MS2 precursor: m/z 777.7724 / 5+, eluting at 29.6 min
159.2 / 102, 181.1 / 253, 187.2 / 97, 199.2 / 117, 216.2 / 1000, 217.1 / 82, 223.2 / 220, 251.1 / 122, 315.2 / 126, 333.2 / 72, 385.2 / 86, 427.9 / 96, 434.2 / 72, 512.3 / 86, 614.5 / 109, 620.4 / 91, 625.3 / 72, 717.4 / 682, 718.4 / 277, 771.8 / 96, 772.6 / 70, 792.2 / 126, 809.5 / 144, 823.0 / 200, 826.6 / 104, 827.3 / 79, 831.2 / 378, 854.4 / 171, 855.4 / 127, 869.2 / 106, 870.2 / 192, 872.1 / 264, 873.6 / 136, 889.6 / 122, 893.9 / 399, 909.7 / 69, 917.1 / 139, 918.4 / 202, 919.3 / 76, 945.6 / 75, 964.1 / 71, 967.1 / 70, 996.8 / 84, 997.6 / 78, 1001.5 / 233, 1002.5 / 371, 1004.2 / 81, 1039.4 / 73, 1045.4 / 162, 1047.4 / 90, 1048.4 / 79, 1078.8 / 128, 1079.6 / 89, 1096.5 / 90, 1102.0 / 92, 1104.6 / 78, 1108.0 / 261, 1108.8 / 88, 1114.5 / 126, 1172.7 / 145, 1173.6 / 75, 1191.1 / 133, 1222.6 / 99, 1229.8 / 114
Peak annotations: 159.2 [imm. W], 199.2 [b2-NH3], 216.2 [b2], 315.2 [b3], 333.2 [y2], 385.2 [b4-NH3], 427.9 [y7 2+], 434.2 [y3], 614.5 [y10 2+], 620.4 [y5], 717.4 [y6], 718.4 [y6 M+1], 823.0 [y21 3+], 854.4 [y7], 870.2 [y15 2+], 964.1 [y25 3+], 1001.5 [y8], 1002.5 [y26 3+], 1078.8 [y28 3+], 1114.5 [y9], 1191.1 [y31 3+]
Sequences that fit:
* SQVSYSTQDNTAHGHRDYVPVEGELLFHPGETWK, confident, 99%
Modified residues: none | Chemical formula: C172H250N48O56 | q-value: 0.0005 | Taxon: Mus musculus | Neutral mass: 3883.826 Da

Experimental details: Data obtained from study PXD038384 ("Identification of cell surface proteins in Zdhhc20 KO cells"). Organism of origin: Mus musculus. Sample details: material: pancreatic cancer cells; genotype: wild type (parental); extract: cell surface biotinylation enrichment. Digestion was done with trypsin. Peptides were fragmented with HCD and the spectra were recorded on Orbitrap Fusion Lumos. Fragment m/z values are accurate only to about 0.5.